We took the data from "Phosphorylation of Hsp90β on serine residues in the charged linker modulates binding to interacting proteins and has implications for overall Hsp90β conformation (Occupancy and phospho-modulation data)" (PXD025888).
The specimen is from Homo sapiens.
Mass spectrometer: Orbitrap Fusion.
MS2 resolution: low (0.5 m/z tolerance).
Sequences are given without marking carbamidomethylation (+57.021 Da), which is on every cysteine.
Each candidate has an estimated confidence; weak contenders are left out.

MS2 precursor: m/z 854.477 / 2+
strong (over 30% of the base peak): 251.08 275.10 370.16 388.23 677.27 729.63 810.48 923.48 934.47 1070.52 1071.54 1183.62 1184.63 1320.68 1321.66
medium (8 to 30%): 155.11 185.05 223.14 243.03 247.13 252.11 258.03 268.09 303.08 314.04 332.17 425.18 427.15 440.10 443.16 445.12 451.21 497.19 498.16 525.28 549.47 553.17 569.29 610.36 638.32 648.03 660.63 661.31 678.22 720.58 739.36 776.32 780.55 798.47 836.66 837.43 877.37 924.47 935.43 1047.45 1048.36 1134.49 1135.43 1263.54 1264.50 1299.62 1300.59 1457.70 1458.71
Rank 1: LHHHLFLAGLQQQR(+10)
Estimated confidence: 0.99
Organism: Homo sapiens | Order not shown by the fragments: L1-H2, G9-L10
Ion assignments: y(1) (185.05), a(2) (223.14), b(2) (251.08), b(3)-H2O (370.16), b(3) (388.23), a(4) (497.19), b(4) (525.28), y(4) (569.29), a(5) (610.36), b(5) (638.32), y(12)++ (729.63), y(6) (739.36), y(7) (810.48), y(8) (923.48), y(8) isotope (924.47), y(9) (1070.52), y(9) isotope (1071.54), y(10) (1183.62), y(10) isotope (1184.63), y(11) (1320.68), y(11) isotope (1321.66), y(12) (1457.70), y(12) isotope (1458.71)